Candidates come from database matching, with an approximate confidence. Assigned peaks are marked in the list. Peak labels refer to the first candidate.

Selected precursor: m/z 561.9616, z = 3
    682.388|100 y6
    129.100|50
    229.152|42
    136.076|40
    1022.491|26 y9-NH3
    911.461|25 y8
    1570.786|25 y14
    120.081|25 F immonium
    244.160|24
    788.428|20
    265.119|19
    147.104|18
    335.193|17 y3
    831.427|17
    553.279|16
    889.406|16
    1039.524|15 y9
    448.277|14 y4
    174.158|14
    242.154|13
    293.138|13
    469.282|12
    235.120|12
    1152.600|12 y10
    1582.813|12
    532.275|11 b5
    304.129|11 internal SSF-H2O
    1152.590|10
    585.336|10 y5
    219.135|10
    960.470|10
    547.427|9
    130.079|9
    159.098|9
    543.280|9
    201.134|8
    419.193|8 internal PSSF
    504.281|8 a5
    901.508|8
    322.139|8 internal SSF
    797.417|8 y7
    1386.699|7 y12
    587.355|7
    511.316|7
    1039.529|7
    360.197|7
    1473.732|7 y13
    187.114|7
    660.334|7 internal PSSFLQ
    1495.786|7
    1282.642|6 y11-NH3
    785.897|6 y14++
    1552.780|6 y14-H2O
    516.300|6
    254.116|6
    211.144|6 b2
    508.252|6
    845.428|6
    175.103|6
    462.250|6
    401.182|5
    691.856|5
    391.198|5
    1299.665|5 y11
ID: IPSSFLQNDPHITSK
Confidence: confident
Calculated monoisotopic mass: 1682.8628 Da
Precursor mass error: +0.1 ppm
Share of listed intensity explained: 42%
Cleavages seen: 12 of 14
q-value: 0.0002
Neutral mass: 1682.863 Da
Residues the ladder does not order: T13-K15

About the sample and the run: The proteins were cleaved with trypsin.